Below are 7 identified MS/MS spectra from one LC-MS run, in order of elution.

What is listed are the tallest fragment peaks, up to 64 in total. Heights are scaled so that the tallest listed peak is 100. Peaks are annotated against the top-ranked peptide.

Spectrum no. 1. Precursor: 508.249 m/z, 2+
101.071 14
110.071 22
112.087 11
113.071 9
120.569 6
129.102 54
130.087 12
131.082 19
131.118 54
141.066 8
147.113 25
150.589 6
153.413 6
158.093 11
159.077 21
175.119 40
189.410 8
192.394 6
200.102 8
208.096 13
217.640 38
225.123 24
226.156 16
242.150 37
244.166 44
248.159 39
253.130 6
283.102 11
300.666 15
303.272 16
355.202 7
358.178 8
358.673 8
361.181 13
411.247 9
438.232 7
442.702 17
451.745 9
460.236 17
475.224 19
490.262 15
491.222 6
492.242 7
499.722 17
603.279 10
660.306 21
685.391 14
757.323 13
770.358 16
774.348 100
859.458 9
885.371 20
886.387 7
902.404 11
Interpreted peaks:
175.119	y1
361.181	y3
475.224	y4
603.279	y5
660.306	y6
774.348	y7
902.404	y8
242.150	b2
158.093	y1-NH3
757.323	y7-NH3
885.371	y8-NH3
442.702	y8-H2O++
225.123	b2-NH3
101.071	imm Q
112.087	imm R-NH3
Call: LQNGQNGER
Match confidence: 99%
Competing matches: -

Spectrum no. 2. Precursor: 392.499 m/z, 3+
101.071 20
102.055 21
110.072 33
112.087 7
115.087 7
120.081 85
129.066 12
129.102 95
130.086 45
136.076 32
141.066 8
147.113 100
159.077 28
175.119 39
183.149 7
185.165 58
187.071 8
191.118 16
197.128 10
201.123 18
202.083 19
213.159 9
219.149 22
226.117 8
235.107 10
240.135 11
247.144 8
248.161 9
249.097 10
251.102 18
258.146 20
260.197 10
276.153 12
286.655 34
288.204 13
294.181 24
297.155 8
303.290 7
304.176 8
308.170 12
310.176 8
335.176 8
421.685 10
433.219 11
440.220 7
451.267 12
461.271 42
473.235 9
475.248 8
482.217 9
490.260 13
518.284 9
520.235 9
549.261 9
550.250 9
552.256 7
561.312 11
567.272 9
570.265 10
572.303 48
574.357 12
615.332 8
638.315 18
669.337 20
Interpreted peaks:
147.113	y1
335.176	y3
187.071	b2
129.102	y1-H2O
130.086	y1-NH3
421.685	y7-H2O++
159.077	a2
101.071	imm Q
102.055	imm E
110.072	imm H
Call: DAEEQMHGMK
Match confidence: 90%
Competing matches: -

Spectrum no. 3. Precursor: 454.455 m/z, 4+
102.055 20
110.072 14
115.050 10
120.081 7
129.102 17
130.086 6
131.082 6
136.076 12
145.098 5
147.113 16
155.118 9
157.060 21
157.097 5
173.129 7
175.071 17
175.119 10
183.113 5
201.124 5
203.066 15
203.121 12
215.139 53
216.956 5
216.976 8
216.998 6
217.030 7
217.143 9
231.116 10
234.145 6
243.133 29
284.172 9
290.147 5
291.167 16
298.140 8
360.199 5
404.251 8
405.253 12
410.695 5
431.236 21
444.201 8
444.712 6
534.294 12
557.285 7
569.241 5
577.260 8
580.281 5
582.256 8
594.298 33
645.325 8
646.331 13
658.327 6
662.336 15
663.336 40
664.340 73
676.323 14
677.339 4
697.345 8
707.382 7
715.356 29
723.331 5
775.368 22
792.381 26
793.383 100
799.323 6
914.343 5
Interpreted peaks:
147.113	y1
284.172	y2
444.201	y3
557.285	y4
658.327	y5
715.356	y6
203.066	b2
129.102	y1-H2O
130.086	y1-NH3
697.345	y6-H2O
175.071	a2
102.055	imm E
110.072	imm H
Call: SDTEHSTNEVGTLC(cam)HK
Match confidence: 90%
Competing matches: -

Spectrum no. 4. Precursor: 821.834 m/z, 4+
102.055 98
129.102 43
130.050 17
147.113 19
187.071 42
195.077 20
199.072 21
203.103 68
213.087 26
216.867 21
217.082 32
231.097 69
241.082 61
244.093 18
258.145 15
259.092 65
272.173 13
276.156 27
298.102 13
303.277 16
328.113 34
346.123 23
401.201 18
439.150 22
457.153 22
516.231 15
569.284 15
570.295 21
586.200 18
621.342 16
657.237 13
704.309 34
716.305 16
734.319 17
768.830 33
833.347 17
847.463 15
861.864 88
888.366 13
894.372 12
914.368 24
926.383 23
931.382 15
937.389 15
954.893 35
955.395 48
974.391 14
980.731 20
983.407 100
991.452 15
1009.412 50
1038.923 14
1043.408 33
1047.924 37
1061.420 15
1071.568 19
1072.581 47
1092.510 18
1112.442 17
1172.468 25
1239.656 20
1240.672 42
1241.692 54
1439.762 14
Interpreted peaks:
147.113	y1
276.156	y2
203.103	y3++
734.319	y6
991.452	y8
1092.510	y9
704.309	y12++
768.830	y13++
833.347	y14++
861.864	y15++
926.383	y16++
954.893	y17++
983.407	y18++
1047.924	y19++
1112.442	y20++
894.372	y24+++
937.389	y25+++
1009.412	y27+++
259.092	b2
346.123	b3
1061.420	b9
129.102	y1-H2O
258.145	y2-H2O
516.231	y4-H2O
716.305	y6-H2O
974.391	y18-H2O++
1038.923	y19-H2O++
241.082	b2-H2O
328.113	b3-H2O
457.153	b4-H2O
586.200	b5-H2O
657.237	b6-H2O
914.368	b8-H2O
1043.408	b9-H2O
1172.468	b10-H2O
102.055	a1
231.097	a2
187.071	int EG
199.072	int ES-H2O
217.082	int ES
244.093	int EGG
955.395	y17++ 13C
Call: EESEEAKEEEEGGEGEEGEETKEAEEEEK
Match confidence: 99%
Competing matches: -

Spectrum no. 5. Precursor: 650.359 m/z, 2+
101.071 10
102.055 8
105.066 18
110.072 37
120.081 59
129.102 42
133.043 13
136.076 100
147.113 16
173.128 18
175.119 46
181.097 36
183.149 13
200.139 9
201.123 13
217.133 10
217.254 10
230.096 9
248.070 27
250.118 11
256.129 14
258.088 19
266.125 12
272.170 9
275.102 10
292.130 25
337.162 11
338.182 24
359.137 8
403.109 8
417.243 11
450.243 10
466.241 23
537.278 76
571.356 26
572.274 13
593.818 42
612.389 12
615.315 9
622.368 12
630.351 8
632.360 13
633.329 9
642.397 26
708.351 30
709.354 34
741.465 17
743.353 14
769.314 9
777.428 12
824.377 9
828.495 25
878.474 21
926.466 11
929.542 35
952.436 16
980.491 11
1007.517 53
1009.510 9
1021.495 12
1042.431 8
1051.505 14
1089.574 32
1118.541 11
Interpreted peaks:
175.119	y1
571.356	y5
642.397	y6
741.465	y7
828.495	y8
929.542	y9
1089.574	y10
593.818	y11++
183.149	a2
133.043	imm C(cam)
Call: IPC(cam)TSVAPSLVR
Match confidence: 99%
Competing matches: -

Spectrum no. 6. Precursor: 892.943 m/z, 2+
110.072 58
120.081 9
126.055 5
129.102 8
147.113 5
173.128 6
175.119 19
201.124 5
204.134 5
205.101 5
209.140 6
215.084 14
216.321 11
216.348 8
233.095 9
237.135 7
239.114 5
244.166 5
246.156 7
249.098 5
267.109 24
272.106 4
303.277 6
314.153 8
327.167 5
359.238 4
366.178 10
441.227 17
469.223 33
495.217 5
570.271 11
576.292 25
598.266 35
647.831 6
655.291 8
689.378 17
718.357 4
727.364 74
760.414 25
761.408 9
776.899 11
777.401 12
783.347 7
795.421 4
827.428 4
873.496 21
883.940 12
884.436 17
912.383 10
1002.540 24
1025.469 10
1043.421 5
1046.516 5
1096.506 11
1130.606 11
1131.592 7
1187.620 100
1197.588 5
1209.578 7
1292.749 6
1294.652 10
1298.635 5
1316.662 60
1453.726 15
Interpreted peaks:
175.119	y1
246.156	y2
359.238	y3
576.292	y5
689.378	y6
760.414	y7
873.496	y8
1002.540	y9
1130.606	y10
1187.620	y11
1316.662	y12
1453.726	y13
727.364	y13++
776.899	y14++
827.428	y15++
233.095	b2
469.223	b4
598.266	b5
655.291	b6
783.347	b7
912.383	b8
1025.469	b9
1096.506	b10
718.357	y13-H2O++
215.084	b2-H2O
314.153	b3-H2O
205.101	a2
441.227	a4
570.271	a5
883.940	prec-H2O++
884.436	prec-NH3++
173.128	int TV-CO
201.124	int TV
209.140	int VH-CO
237.135	int VH
239.114	int HE-CO
249.098	int HE-H2O
267.109	int HE
366.178	int VHE
110.072	imm H
777.401	y14++ 13C
Call: MTVHEGQELALGC(cam)LAR
Match confidence: 99%
Competing matches: -

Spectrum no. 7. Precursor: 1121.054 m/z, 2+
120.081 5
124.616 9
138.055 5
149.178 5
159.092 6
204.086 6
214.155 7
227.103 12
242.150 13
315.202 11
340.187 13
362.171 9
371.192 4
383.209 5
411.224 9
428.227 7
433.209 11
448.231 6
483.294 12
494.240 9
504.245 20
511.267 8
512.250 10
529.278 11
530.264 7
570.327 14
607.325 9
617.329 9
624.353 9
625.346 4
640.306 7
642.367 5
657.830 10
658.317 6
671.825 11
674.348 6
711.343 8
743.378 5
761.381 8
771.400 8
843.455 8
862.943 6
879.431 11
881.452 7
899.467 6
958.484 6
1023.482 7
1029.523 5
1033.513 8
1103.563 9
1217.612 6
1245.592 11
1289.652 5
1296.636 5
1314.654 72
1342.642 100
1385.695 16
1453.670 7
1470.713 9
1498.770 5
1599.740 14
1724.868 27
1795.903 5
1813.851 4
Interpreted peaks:
448.231	y3
1033.513	y10
1245.592	y12
1342.642	y13
671.825	y13++
1470.713	y14
1599.740	y15
1813.851	y17
242.150	b2
428.227	b3
529.278	b4
642.367	b5
771.400	b6
899.467	b7
1453.670	y14-NH3
511.267	b4-H2O
512.250	b4-NH3
624.353	b5-H2O
625.346	b5-NH3
881.452	b7-H2O
214.155	a2
371.192	int LEQ
530.264	int WTLE
159.092	imm W
Call: QIWTLEQPPDEAGSAAVC(cam)LR
Match confidence: 90%
Competing matches: -

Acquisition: The biological source of the sample is Homo sapiens. Proteolytic enzyme: trypsin. The mass spectrometer used was Q Exactive HF, with HCD as the fragmentation method.